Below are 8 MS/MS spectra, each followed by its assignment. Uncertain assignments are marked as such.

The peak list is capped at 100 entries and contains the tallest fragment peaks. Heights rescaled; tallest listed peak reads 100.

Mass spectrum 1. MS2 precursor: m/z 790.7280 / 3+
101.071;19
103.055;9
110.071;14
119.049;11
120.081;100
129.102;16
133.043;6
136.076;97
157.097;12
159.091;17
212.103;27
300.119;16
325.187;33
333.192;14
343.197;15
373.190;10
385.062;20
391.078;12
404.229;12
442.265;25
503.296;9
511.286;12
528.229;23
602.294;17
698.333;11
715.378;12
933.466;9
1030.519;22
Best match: [Carbamidomethyl]-ATLVC[Carbamidomethyl]LISDFYPSDVEVAWK
Certainty: low
Runners-up: none close
Explained peaks:
imm(F) 120.081
imm(Y) 136.076
b3-18 325.187
b2-18 212.103
b4 442.265
internal PSDVE 528.229
b9 1030.519
a1 101.071
b5 602.294
imm(W) 159.091
internal PSD 300.119
y1-18 129.102
b3 343.197
y2 333.192
y3 404.229
b6 715.378
internal LVC[Carbamidomethyl] 373.190
y4 503.296
y8 933.466
imm(C(cam)) 133.043

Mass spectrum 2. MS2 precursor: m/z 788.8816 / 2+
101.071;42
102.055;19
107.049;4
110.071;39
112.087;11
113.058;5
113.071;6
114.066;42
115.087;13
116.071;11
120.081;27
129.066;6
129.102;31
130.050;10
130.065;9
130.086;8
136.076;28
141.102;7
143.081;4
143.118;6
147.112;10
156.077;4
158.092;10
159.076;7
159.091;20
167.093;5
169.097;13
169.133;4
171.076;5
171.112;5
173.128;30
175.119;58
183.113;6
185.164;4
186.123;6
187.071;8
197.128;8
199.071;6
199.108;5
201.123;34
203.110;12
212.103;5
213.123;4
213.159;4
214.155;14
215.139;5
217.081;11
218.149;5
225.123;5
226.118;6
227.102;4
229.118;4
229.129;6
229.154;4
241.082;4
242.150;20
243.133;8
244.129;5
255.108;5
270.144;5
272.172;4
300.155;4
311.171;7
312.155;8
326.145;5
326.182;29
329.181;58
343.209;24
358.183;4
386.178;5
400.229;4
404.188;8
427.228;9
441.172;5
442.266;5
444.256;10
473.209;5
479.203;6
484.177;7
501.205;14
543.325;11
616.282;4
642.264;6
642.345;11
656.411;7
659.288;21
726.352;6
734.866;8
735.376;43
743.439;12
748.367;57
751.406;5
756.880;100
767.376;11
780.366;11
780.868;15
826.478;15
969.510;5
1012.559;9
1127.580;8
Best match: [Carbamyl]-GERDWM[Oxidation]SIVTPAR
Certainty: medium
Runners-up: none close
Explained peaks:
p-64^2+ 756.880
y1 175.119
y3-17 326.182
y3 343.209
imm(W) 159.091
imm(E) 102.055
p-17^2+ M+1 780.868
y8-64 826.478
b4 501.205
y7 743.439
p-17^2+ 780.366
imm(R-17) 112.087
y5 543.325
y4 444.256
y1-17 158.092
y9-64 1012.559
y4-17 427.228
y10-64 1127.580
y6 656.411
b4-17 484.177
y2-17 229.129
b3 386.178
a4 473.209
a3 358.183

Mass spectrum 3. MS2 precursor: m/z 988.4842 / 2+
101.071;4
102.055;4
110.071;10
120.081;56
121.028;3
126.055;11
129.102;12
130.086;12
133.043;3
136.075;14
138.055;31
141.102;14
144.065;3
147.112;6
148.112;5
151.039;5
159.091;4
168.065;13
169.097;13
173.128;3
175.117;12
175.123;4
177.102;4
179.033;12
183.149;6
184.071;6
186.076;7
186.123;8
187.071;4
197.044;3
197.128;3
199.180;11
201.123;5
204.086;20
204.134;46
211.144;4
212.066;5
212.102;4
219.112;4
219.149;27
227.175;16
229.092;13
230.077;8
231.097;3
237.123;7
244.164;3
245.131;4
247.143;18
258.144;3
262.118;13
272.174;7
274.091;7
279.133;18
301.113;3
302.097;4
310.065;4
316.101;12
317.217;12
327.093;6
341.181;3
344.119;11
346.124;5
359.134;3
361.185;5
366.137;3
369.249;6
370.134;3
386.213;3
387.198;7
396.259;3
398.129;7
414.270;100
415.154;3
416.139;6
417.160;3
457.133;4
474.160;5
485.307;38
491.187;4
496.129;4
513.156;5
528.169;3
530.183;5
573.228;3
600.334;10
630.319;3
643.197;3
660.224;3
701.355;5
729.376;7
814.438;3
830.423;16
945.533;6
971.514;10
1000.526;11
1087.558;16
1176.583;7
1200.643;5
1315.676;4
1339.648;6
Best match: none found

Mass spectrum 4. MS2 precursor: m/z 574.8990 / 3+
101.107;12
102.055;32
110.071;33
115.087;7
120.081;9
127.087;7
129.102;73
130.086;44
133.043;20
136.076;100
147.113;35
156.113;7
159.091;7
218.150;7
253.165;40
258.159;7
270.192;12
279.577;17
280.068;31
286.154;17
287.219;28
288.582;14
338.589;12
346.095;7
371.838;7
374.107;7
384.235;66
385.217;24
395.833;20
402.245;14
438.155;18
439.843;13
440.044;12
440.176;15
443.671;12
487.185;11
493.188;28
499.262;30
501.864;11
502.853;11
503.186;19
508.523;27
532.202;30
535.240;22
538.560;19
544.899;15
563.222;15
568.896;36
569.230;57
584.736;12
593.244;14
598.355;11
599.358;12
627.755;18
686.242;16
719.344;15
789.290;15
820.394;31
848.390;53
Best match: LRDNYGELADC[Carbamidomethyl]C[Carbamidomethyl]AK + a calcium ion in place of two protons (+37.947 Da) (site open)
Certainty: fairly high
Runners-up: none close
Explained peaks:
imm(Y) 136.076
y1-18 129.102
p-17^3+ 569.230
b7 848.390
y1-17 130.086
b2-17 253.165
p-18^3+ 568.896
y1 147.113
imm(E) 102.055
a7 820.394
b4 499.262
b3 385.217
imm(C(cam)) 133.043
y7^2+ 438.155
b6 719.344
b10^2+ 593.244
b2 270.192
imm(K) 101.107
b10-17^2+ 584.736
b2-17^2+ 127.087
y2 218.150
y5^2+ 346.095

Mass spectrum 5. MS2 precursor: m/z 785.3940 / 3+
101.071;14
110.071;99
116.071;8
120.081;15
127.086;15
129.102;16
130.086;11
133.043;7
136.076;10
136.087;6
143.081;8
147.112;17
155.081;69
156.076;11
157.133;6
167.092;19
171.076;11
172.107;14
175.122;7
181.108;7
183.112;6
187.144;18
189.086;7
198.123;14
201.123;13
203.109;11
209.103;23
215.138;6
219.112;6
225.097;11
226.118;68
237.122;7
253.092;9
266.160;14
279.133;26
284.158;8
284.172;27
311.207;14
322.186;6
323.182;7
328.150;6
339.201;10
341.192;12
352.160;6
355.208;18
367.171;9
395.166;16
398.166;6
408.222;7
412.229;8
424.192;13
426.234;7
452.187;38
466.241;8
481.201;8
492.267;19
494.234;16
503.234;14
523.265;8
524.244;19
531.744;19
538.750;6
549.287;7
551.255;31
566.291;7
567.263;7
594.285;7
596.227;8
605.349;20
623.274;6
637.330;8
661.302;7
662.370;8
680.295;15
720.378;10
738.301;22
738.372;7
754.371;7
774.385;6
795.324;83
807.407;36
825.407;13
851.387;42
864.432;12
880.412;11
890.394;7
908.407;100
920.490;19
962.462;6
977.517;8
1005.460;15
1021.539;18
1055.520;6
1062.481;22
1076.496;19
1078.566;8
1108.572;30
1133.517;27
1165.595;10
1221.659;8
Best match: AADH[Carbamidomethyl]VEDLPGALSTLSDLHAHK
Certainty: low
Runners-up: [Carbamidomethyl]-AADHVEDLPGALSTLSDLHAHK, very low; AAD[Carbamidomethyl]HVEDLPGALSTLSDLHAHK, very low; AADHVE[Carbamidomethyl]DLPGALSTLSDLHAHK, very low
Positional isomers that this scan does not fully resolve.
Explained peaks for the first candidate:
b8 908.407
imm(H) 110.071
b7 795.324
internal PG 155.081
internal PGA 226.118
b4 452.187
y7 807.407
b5 551.255
y10 1108.572
b11 1133.517
y2 284.172
internal HA 209.103
b10 1062.481
y5 605.349
y8 920.490
b10^2+ 531.744
y4 492.267
y3 355.208
y9 1021.539
internal TL-28 187.144
y1 147.112
y1-18 129.102
b6 680.295
b9 1005.460
internal PG-28 127.086
y2-18 266.160
b9^2+ 503.234
internal LS 201.123
a4 424.192
y1-17 130.086
a8 880.412
internal ST-18 171.076
internal LPGA 339.201
y6 720.378
b2 143.081
y11 1221.659
b11^2+ 567.263
internal PGALS 426.234
b8-18 890.394
internal HA-28 181.108
internal ST 189.086
b15^2+ 774.385
b7^2+ 398.166
internal LS-18 183.112
internal LHA 322.186
internal TL 215.138

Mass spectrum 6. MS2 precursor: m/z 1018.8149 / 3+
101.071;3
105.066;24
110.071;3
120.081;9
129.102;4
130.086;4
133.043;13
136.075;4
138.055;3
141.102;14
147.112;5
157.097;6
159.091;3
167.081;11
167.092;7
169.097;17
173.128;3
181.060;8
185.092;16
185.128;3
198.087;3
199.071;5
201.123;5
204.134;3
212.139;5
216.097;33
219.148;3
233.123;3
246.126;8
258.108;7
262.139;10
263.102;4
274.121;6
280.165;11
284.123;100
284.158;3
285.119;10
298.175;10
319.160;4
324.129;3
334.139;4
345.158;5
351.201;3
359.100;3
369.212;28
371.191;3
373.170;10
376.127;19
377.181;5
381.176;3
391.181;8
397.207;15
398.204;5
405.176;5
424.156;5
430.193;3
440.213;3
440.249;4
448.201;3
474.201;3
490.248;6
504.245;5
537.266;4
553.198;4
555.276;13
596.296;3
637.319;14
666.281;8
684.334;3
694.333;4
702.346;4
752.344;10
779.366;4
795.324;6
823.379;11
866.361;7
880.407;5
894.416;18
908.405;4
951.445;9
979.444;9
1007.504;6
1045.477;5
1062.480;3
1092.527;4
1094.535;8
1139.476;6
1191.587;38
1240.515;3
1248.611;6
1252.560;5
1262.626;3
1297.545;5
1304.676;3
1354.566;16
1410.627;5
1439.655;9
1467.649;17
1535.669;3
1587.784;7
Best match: SQC[Carbamidomethyl]LAEIEH[Carbamidomethyl]DNIPADLPSIAADFVEDK
Certainty: low
Runners-up: SQC[Carbamidomethyl]LAE[Carbamidomethyl]IEHDNIPADLPSIAADFVEDK, very low; SQC[Carbamidomethyl]LAEIE[Carbamidomethyl]HDNIPADLPSIAADFVEDK, very low; SQC[Carbamidomethyl]LAEIEHD[Carbamidomethyl]NIPADLPSIAADFVEDK, very low
Positional isomers that this scan does not fully resolve.
Explained peaks for the first candidate:
internal PAD 284.123
y11 1191.587
b2 216.097
internal PSIA 369.212
b3 376.127
y8 894.416
b12 1467.649
b11 1354.566
internal IPAD 397.207
y5 637.319
imm(C(cam)) 133.043
internal PSIAAD 555.276
y7 823.379
internal LPS-18 280.165
y3-18 373.170
y2 262.139
internal LPS 298.175
y6 752.344
imm(F) 120.081
a12 1439.655
y3 391.181
y10 1094.535
internal AAD 258.108
y15 1587.784
y9 1007.504
y4 490.248
b2-17 199.071
y1 147.112
internal C[Carbamidomethyl]LA 345.158
internal H[Carbamidomethyl]DN 424.156
internal AADF 405.176
internal ADF 334.139
internal EH[Carbamidomethyl]DN 553.198
internal PSIAA 440.249
y1-18 129.102
y5^2+ 319.160
y1-17 130.086
y12 1304.676
imm(Q) 101.071
internal C[Carbamidomethyl]LAE 474.201
b10 1240.515
b2-18 198.087
y11^2+ 596.296
imm(H) 110.071
b3-17 359.100
internal DNIP 440.213
internal IAAD 371.191

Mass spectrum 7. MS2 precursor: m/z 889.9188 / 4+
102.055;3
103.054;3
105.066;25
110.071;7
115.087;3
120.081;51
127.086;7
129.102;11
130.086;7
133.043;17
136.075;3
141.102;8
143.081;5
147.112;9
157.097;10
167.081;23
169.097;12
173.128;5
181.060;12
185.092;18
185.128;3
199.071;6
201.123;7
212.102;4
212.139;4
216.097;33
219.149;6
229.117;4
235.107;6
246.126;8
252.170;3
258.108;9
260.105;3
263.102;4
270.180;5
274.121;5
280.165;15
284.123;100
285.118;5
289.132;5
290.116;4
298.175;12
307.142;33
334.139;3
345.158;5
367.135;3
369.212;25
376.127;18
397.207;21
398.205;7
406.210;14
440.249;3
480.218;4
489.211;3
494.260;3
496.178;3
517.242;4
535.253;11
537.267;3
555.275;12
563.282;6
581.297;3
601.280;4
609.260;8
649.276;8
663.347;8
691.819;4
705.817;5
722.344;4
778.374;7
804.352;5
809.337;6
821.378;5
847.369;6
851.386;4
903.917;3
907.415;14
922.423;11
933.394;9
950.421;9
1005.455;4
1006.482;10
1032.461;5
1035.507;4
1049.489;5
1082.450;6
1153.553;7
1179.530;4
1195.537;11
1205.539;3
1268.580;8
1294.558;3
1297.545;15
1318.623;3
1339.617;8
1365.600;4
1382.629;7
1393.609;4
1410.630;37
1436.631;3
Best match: unidentified

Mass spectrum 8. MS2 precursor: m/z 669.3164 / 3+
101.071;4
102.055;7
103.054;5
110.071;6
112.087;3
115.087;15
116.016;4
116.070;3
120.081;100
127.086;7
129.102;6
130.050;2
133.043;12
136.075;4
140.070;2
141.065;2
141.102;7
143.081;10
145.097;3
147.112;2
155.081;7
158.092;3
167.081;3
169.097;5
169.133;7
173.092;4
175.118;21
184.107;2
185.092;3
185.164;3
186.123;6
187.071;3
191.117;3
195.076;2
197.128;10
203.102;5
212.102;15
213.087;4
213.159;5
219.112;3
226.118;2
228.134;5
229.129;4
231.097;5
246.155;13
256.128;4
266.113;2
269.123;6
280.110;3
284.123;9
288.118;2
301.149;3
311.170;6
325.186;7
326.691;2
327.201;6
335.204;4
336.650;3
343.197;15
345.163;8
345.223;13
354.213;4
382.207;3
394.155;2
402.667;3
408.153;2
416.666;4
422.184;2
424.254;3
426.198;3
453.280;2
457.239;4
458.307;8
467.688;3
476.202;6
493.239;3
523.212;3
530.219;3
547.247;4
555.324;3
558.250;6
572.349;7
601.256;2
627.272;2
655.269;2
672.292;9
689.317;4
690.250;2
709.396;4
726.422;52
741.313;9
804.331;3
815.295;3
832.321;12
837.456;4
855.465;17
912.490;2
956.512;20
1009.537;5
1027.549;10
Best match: [Carbamidomethyl]-AADKDNC[Carbamidomethyl]FATEGPNLVAR
Certainty: low
Runners-up: AADK[Carbamidomethyl]DNC[Carbamidomethyl]FATEGPNLVAR, very low; AAD[Carbamidomethyl]KDNC[Carbamidomethyl]FATEGPNLVAR, very low; AADKD[Carbamidomethyl]NC[Carbamidomethyl]FATEGPNLVAR, very low
Positional isomers that this scan does not fully resolve.
Explained peaks for the first candidate:
imm(F) 120.081
y7 726.422
y1 175.118
y9 956.512
y8 855.465
internal PN 212.102
y3 345.223
y2 246.155
imm(C(cam)) 133.043
b7 832.321
y10 1027.549
internal EGP 284.123
b6 672.292
y4 458.307
internal GP 155.081
imm(E) 102.055
y5 572.349
internal GP-28 127.086
internal PNL 325.186
b5 558.250
internal NLV 327.201
internal GPN 269.123
internal TE-28 203.102
internal TE 231.097
internal LV 213.159
y10-18 1009.537
internal NL 228.134
y6^2+ 335.204
y2-17 229.129
internal AT 173.092
b7^2+ 416.666
y7-17 709.396
y8-18 837.456
internal TE-18 213.087
a1 101.071
internal LV-28 185.164
b7-17 815.295
y5-17 555.324
b4-17 426.198
internal GPNL 382.207
internal PNLV 424.254
b6^2+ 336.650
imm(R-17) 112.087
a7 804.331
internal AD 187.071
y1-17 158.092
internal FA-28 191.117
internal AT-28 145.097
internal FA 219.112
y6-17^2+ 326.691
internal TEG 288.118
b7-17^2+ 408.153
internal EGP-18 266.113
internal PN-28 184.107
b6-17 655.269

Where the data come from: The sample under study is from Rattus norvegicus. Scent marks, urine or clitoral gland extracts diluted in 25 mM ammonium bicarbonate, in-solution trypsin digestion; nanoLC C18 (50 cm) 3-40% acetonitrile gradient, Q Exactive or Q Exactive HF, DDA top-10 HCD, label-free quantification. The protease here was trypsin.